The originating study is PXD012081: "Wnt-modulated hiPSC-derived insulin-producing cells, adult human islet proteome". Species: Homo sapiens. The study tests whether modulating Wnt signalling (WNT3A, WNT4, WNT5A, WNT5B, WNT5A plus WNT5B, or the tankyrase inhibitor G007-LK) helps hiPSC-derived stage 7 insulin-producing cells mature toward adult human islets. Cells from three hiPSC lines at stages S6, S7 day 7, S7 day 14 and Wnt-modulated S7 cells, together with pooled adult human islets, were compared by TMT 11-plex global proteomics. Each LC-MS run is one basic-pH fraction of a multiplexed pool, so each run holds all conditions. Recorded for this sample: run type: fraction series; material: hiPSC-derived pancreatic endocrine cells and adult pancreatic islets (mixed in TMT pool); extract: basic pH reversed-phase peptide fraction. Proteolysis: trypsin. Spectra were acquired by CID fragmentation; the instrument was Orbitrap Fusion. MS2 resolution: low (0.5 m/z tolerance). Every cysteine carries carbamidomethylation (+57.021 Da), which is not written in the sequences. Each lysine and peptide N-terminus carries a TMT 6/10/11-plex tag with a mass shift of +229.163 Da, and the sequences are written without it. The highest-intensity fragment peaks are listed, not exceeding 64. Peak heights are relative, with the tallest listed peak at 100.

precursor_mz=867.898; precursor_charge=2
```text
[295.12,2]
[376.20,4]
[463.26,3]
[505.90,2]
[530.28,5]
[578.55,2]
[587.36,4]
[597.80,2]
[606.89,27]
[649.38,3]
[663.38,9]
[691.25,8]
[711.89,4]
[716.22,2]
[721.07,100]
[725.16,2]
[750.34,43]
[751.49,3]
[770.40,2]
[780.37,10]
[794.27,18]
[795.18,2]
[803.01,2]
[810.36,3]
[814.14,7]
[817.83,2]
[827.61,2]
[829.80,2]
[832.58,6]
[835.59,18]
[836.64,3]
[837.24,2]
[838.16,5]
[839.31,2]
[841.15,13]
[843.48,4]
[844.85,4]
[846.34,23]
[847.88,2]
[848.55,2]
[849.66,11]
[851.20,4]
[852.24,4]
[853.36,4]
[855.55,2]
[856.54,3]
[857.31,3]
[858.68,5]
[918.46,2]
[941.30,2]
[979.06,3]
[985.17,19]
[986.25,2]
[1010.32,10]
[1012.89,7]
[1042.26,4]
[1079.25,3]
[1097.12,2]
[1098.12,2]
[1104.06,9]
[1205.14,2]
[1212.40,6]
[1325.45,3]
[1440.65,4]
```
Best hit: YHGYPYSDLDFE
Estimated confidence: 0.99
Competing matches: -
Residues whose order the peaks leave open: Y1-H2, P5-Y6, S7-D8
What each peak is:
295.12: y2
530.28: b2
587.36: b3
606.89: b8++
663.38: b9++
721.07: b10++
750.34: b4
751.49: b4 iso1
794.27: b11++
985.17: y8
986.25: y8 iso1
1010.32: b6
1212.40: b8
1325.45: b9
1440.65: b10